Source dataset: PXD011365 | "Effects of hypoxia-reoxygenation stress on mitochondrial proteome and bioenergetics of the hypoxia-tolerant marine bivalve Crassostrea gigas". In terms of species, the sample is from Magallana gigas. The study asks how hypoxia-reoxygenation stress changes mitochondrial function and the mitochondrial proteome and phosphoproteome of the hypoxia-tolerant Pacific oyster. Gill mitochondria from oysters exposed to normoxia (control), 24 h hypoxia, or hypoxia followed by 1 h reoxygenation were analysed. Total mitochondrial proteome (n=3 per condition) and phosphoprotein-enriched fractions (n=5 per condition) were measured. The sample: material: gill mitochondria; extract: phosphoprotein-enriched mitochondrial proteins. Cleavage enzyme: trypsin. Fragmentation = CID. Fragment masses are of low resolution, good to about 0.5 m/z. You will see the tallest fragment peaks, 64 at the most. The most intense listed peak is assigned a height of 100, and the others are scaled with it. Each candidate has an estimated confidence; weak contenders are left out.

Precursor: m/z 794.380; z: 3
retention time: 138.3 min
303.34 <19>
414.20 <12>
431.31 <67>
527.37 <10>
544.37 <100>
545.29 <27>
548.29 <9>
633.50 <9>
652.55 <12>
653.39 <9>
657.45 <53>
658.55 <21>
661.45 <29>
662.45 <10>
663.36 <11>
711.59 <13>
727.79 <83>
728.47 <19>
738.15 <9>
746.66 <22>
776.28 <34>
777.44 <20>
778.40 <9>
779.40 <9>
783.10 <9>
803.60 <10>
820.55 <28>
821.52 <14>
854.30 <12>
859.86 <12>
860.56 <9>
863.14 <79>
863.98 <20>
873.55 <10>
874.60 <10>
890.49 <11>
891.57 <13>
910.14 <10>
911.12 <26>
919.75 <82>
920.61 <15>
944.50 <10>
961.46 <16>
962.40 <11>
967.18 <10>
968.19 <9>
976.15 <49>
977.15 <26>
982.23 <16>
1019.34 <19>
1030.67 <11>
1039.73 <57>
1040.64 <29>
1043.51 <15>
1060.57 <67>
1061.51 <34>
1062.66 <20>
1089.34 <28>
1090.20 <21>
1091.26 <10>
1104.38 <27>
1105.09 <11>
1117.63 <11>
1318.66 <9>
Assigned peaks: [(303.34, "y2 +QR"), (431.31, "y3 +Q"), (544.37, "y4 +L"), (657.45, "y5 +L"), (820.55, "y6 +Y"), (661.45, "y10^2+"), (746.66, "y12^2+ +AV"), (803.60, "y13^2+ +N"), (859.86, "y14^2+ +L"), (982.23, "y16^2+ +ED"), (1039.73, "y17^2+ +D"), (1089.34, "y18^2+ +V"), (548.29, "b5"), (663.36, "b6 +D"), (776.28, "b7 +L"), (890.49, "b8 +N"), (961.46, "b9 +A"), (1060.57, "b10 +V"), (1318.66, "b12 +EE"), (863.14, "b15^2+ +DQY"), (919.75, "b16^2+ +L"), (976.15, "b17^2+ +L"), (1104.38, "b19^2+ +QQ"), (527.37, "y4-NH3"), (652.55, "y10-H2O^2+"), (944.50, "b9-NH3"), (967.18, "b17-H2O^2+"), (545.29, "y4 isotope"), (658.55, "y5 isotope"), (777.44, "b7 isotope"), (821.52, "y6 isotope"), (962.40, "b9 isotope"), (1061.51, "b10 isotope")]
Proposed peptide: GFVDEDLNAVEEDQYLLQQR, almost certain, 99%
PTMs: none; Molecular formula: C103H157N27O38; Calculated mass: 2380.1183 Da; Bonds covered: 16 of 19; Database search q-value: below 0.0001; From protein: N-terminal EF-hand calcium-binding protein 1 (CGI_10010064, K1R0F1); Species: Magallana gigas; Order taken from the database: G1-F2, D13-Q14